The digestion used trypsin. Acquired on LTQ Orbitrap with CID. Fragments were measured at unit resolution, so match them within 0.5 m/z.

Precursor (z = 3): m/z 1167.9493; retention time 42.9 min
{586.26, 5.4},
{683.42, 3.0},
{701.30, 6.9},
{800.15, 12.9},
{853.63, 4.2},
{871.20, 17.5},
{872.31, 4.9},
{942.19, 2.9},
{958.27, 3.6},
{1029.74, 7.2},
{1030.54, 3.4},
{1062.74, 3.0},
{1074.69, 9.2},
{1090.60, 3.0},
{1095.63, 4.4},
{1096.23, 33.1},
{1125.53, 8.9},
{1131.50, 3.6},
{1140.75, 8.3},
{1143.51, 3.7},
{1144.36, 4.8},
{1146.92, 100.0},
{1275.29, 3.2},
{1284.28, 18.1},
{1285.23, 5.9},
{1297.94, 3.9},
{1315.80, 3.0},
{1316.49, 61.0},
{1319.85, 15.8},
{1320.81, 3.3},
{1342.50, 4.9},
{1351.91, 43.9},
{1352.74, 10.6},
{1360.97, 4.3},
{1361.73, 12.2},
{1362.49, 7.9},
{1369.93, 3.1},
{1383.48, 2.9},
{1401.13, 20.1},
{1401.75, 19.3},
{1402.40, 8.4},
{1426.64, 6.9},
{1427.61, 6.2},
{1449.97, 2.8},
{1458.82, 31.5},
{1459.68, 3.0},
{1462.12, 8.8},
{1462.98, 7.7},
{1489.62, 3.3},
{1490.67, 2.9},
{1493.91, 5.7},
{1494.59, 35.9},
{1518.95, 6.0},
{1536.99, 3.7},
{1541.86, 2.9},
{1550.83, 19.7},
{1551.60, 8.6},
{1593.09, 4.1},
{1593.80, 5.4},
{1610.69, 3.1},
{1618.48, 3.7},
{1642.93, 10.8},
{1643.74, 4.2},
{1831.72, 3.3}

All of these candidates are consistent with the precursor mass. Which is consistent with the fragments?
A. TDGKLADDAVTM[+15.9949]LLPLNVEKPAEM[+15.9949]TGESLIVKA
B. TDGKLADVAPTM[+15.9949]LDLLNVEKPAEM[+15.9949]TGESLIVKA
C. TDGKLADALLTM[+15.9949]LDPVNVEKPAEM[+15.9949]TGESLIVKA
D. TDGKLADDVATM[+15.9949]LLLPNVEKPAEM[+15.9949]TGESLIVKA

Best fit: B

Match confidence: 0.99
Fragment matches:
586.26 b6+
701.30 b7+
800.15 b8+
871.20 b9+
872.31 b9+ 13C
1096.23 y31+++
1143.51 y21++
1316.49 y24++
1351.91 y25++
1361.73 y13+
1401.13 y26++
1426.64 b14-H2O+
1427.61 b14-H2O+ 13C
1458.82 y27++
1489.62 y14+
1490.67 y14+ 13C
1494.59 y28++
1550.83 y29++
1593.09 b30++
1618.48 y15+
1642.93 b31++
1831.72 y17+